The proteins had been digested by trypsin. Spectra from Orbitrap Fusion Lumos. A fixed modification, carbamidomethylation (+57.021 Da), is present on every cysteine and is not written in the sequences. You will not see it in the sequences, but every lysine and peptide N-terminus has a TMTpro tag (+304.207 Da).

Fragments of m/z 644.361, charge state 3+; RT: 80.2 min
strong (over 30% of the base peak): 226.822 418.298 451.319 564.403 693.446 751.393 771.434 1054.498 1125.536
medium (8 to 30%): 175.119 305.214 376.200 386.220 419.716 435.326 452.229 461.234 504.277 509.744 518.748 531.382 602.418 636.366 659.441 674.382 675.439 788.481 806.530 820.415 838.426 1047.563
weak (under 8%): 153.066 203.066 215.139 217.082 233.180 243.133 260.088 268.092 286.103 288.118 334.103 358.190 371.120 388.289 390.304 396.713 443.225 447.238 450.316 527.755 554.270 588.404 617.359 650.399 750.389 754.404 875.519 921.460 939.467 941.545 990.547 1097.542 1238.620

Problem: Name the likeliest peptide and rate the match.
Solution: LIAGESDGLPGITIDR, 0.99

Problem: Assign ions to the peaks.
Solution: {"175.119": "y1", "260.088": "int(SDG)", "305.214": "cleaved tag", "386.220": "y7^2", "390.304": "a1", "418.298": "b1", "504.277": "y4", "531.382": "b2", "602.418": "b3", "617.359": "y5", "659.441": "b4", "674.382": "y6", "754.404": "y7-17", "771.434": "y7", "788.481": "b5", "875.519": "b6", "941.545": "y9", "990.547": "b7", "1047.563": "b8"}